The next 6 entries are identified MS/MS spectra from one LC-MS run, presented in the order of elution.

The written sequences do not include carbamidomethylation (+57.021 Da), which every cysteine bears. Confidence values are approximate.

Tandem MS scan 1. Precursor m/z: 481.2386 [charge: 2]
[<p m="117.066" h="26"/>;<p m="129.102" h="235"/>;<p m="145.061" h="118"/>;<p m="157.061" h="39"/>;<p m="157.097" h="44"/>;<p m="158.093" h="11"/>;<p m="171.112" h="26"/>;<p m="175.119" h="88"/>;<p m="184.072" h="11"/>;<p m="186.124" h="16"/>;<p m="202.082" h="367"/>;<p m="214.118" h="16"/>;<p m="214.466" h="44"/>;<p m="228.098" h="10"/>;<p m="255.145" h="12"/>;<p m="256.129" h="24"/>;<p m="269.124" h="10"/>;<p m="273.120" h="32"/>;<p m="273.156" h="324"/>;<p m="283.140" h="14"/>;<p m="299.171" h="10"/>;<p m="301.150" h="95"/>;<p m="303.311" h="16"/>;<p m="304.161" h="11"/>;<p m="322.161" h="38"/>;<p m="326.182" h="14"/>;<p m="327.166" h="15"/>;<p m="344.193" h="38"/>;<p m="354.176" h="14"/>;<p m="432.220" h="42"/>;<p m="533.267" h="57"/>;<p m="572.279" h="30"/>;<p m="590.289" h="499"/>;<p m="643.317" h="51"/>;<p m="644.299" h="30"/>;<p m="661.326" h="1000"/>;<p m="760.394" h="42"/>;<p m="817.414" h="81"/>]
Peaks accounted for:
y1 +R 175.12
y2 +E 304.16
y3 +Q 432.22
y4 +T 533.27
y5 +G 590.29
y6 +A 661.33
y7 +V 760.39
y8 +G 817.41
b2 +SG 145.06
b3 +G 202.08
b4 +V 301.15
y1-NH3 158.09
y5-H2O 572.28
y6-H2O 643.32
y6-NH3 644.30
y6-H2O++ 322.16
b3-H2O 184.07
b4-H2O 283.14
b5-H2O 354.18
a2 117.07
a4 273.16
int GV-CO 129.10
int GV 157.10
int VA 171.11
int GGV 214.12
Candidate: SGGVAGTQER
Chance of being right: 99%
Lower-ranked matches: none in contention
Precursor error: +0.2 ppm
Precursor neutral mass: 960.463 Da

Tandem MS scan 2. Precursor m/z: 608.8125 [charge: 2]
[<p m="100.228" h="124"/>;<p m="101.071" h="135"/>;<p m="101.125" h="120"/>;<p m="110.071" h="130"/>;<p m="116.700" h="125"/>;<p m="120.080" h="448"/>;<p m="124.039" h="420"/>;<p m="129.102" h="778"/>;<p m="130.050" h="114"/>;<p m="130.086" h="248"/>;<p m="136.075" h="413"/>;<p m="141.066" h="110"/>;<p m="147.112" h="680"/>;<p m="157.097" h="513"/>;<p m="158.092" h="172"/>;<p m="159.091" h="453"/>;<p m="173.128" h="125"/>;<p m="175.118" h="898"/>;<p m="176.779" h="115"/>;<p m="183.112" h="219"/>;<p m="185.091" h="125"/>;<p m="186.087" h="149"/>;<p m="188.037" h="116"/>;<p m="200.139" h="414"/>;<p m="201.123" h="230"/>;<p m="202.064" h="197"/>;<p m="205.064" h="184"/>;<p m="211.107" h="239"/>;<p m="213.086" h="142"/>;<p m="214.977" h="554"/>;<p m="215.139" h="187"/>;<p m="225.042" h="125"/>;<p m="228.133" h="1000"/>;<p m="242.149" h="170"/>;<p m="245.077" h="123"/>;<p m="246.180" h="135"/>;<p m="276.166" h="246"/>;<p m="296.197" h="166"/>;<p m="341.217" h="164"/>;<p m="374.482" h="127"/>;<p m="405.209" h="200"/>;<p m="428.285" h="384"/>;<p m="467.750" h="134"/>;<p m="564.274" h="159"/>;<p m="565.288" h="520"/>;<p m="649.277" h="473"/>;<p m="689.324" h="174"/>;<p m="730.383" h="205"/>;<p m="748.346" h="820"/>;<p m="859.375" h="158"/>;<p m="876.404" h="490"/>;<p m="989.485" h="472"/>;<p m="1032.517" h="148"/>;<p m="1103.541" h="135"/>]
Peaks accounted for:
y1 +R 175.12
y2 +T 276.17
y3 +E 405.21
y5 +ED 649.28
y6 +V 748.35
y7 +Q 876.40
y8 +L 989.49
y9 +N 1103.54
b2 +LN 228.13
b3 +L 341.22
y1-NH3 158.09
y7-NH3 859.38
b2-NH3 211.11
a2 200.14
imm(Q) 101.07
Candidate: LNLQVEDETR
Chance of being right: 99%
Lower-ranked matches: none in contention
Precursor error: +0.8 ppm
Precursor neutral mass: 1215.610 Da

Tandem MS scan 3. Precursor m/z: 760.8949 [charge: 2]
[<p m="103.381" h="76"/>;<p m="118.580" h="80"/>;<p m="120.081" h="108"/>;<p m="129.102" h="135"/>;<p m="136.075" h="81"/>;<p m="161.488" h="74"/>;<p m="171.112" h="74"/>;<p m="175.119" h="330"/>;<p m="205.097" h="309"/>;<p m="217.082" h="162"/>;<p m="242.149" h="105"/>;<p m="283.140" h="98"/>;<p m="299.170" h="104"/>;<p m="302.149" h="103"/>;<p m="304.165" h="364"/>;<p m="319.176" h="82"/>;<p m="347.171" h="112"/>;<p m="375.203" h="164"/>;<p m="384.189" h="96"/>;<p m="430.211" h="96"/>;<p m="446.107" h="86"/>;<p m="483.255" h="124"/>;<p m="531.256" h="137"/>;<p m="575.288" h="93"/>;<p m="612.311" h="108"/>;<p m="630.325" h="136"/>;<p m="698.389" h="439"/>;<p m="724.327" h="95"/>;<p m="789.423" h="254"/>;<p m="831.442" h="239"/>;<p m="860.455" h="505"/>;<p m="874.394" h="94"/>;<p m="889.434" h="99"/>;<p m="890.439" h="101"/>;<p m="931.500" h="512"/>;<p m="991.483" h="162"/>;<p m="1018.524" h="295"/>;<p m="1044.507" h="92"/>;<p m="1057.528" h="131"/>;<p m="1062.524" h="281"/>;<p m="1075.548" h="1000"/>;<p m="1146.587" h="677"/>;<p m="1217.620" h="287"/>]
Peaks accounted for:
y1 +R 175.12
y5 575.29
y7 +TL 789.42
y8 +A 860.46
y9 +A 931.50
y10 +S 1018.52
y11 +G 1075.55
y12 +A 1146.59
y13 +A 1217.62
b2 +FG 205.10
b3 +V 304.17
b4 +A 375.20
y11-H2O 1057.53
int VA 171.11
int VAA 242.15
int GVAA 299.17
imm(F) 120.08
Candidate: FGVAAGSAATLNQGTR
Chance of being right: 99%
Lower-ranked matches: none in contention
Precursor error: +0.6 ppm
Precursor neutral mass: 1519.775 Da

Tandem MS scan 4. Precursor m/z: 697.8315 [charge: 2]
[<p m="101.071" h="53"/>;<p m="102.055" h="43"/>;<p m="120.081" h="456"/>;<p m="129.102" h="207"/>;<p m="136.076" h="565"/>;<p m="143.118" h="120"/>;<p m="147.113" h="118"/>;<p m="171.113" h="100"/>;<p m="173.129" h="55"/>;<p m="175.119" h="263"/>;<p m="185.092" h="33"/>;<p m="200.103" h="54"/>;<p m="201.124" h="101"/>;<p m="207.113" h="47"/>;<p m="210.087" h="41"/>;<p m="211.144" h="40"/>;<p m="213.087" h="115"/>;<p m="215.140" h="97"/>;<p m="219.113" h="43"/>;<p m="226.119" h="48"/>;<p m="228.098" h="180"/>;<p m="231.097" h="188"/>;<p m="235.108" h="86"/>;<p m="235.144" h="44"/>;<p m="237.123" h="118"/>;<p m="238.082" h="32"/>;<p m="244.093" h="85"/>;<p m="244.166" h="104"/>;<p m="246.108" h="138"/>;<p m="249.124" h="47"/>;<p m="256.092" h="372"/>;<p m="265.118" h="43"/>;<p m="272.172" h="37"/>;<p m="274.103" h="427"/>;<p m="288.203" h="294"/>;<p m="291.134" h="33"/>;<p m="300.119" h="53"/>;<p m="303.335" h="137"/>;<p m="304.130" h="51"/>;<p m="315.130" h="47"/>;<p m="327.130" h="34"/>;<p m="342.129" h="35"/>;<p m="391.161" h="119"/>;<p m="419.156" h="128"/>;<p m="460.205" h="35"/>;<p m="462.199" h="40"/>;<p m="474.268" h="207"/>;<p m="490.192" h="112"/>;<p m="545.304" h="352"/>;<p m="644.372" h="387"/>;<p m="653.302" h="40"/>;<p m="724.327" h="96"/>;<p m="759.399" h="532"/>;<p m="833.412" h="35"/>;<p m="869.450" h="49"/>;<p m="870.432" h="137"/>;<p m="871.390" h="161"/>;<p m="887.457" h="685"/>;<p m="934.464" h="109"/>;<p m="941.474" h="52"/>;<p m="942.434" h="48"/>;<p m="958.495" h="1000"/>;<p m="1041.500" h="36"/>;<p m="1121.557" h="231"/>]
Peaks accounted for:
y1 +R 175.12
y2 +I 288.20
y4 +GE 474.27
y5 +A 545.30
y6 +V 644.37
y7 +D 759.40
y8 +Q 887.46
y9 +A 958.50
y10 +Y 1121.56
b3 +DGT 274.10
y8-H2O 869.45
y8-NH3 870.43
y9-NH3 941.47
b3-H2O 256.09
b4-H2O 419.16
b5-H2O 490.19
a3 246.11
int VA-CO 143.12
int VA 171.11
int AQ 200.10
int YA-CO 207.11
int YA 235.11
int TY-CO 237.12
int QD 244.09
int TY 265.12
int AQD 315.13
imm(Q) 101.07
imm(E) 102.06
imm(Y) 136.08
Candidate: DGTYAQDVAGEIR
Chance of being right: 99%
Lower-ranked matches: none in contention
Precursor error: +0.8 ppm
Precursor neutral mass: 1393.648 Da

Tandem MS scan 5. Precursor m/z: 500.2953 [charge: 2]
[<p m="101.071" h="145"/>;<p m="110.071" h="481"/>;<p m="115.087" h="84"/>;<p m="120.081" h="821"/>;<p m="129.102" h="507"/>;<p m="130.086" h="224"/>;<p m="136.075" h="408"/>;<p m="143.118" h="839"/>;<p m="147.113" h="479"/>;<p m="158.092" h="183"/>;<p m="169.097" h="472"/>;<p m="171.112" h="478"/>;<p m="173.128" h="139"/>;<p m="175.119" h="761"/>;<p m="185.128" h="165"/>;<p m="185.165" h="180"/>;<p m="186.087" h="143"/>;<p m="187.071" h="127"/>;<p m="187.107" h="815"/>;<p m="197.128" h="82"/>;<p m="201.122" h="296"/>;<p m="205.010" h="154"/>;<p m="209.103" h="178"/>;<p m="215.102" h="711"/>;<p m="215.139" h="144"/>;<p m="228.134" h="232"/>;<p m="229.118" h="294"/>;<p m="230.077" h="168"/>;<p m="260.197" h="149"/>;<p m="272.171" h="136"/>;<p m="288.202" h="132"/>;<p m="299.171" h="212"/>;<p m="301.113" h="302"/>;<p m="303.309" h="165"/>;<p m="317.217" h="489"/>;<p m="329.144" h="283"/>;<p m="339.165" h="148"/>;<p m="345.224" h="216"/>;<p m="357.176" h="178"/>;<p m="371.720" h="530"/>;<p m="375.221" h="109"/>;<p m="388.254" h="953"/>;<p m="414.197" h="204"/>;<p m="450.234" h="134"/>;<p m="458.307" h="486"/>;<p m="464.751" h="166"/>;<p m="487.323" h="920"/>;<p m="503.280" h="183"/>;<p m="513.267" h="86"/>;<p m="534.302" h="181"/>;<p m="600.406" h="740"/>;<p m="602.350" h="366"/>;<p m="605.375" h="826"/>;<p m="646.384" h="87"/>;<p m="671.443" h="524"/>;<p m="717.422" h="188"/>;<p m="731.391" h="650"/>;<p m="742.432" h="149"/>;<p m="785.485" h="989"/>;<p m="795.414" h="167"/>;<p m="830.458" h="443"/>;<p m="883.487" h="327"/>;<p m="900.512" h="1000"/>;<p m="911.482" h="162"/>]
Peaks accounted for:
y1 +K 147.11
y2 +L 260.20
y3 +G 317.22
y4 +A 388.25
y5 +V 487.32
y6 +L 600.41
y7 +A 671.44
y8 +N 785.49
y9 +D 900.51
b2 +VD 215.10
b3 +N 329.14
b5 +AL 513.27
y1-H2O 129.10
y1-NH3 130.09
y9-NH3 883.49
a2 187.11
int VAG 228.13
int NAL 299.17
int DNA 301.11
int DNAL 414.20
Candidate: VDNALVAGLK
Chance of being right: 99%
Lower-ranked matches: none in contention
Precursor error: +0.0 ppm
Precursor neutral mass: 998.576 Da

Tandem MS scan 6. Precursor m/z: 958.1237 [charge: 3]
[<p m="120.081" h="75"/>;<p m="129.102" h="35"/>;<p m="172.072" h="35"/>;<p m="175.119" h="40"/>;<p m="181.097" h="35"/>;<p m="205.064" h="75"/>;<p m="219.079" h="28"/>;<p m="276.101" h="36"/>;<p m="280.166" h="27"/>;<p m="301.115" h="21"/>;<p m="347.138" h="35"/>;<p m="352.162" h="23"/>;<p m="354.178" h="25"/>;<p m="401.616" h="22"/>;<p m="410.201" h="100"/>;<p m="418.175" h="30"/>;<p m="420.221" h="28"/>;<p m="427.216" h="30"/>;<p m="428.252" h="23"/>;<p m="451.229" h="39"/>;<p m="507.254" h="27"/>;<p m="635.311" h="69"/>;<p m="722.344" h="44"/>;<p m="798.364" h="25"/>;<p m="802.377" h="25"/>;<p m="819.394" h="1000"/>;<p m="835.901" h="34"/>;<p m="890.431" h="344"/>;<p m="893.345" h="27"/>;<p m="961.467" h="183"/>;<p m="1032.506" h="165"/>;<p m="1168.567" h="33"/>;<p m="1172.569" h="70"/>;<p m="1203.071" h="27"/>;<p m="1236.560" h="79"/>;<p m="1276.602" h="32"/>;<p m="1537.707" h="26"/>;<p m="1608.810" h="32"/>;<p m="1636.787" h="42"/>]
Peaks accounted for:
y1 +R 175.12
y4 +TGS 420.22
y5 +S 507.25
y7 +GA 635.31
y8 +S 722.34
y9 +P 819.39
y9++ 410.20
y10 +A 890.43
y11 +A 961.47
y12 +A 1032.51
y14 +GM[Oxidation] 1236.56
b2 +GN 172.07
b8 798.36
b12 1276.60
b16 1636.79
y9-NH3 802.38
y14-CH4SO 1172.57
b4-H2O 352.16
b5-H2O 451.23
a16 1608.81
int GM[Oxidation] 205.06
int M[Oxidation]A 219.08
int GM[Oxidation]A 276.10
int GM[Oxidation]AA 347.14
int PTVE 427.22
imm(F) 120.08
Candidate: GNPTVEAEVHLEGGFVGM[Oxidation]AAAPSGASTGSR
Chance of being right: 90%
Lower-ranked matches: none in contention
Precursor error: +1.2 ppm
Precursor neutral mass: 2871.349 Da

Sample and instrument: Enzyme used for proteolysis: trypsin. The peptides were measured on Q Exactive HF.